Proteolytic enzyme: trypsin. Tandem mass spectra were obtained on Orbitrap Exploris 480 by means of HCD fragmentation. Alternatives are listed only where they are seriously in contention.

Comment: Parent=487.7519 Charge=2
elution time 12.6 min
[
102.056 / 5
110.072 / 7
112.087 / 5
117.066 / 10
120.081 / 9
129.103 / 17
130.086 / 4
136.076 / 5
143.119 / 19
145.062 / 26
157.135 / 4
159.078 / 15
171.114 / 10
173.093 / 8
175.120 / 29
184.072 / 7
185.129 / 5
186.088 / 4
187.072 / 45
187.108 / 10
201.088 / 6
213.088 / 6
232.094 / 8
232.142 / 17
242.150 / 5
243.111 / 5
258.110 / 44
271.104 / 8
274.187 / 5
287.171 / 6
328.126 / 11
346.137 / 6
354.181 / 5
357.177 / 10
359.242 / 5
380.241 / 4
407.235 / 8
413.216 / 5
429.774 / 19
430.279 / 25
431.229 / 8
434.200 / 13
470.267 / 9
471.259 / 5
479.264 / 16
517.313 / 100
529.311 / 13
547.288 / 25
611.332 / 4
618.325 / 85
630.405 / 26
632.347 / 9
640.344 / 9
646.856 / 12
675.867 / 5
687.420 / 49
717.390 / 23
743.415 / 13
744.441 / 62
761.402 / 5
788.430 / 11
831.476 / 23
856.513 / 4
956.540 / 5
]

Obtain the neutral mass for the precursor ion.
Take the m/z, subtract 1.00728, multiply what remains by 2, and you get 973.489 Da.

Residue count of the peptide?
Residue count: 10.

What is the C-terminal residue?
R (arginine).

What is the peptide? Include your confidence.
1. DAAVAISDGR (99%)

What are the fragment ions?
175.120,y1 +R
232.142,y2 +G
434.200,y4 +SD
547.288,y5 +I
618.325,y6 +A
717.390,y7 +V
788.430,y8 +A
187.072,b2 +DA
258.110,b3 +A
357.177,b4 +V
159.078,a2
242.150,internal AAV
112.087,R-NH3 immonium

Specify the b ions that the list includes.
b2, b3 and b4.

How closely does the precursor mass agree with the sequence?
Expected m/z 487.7487; deviation +6.5 ppm.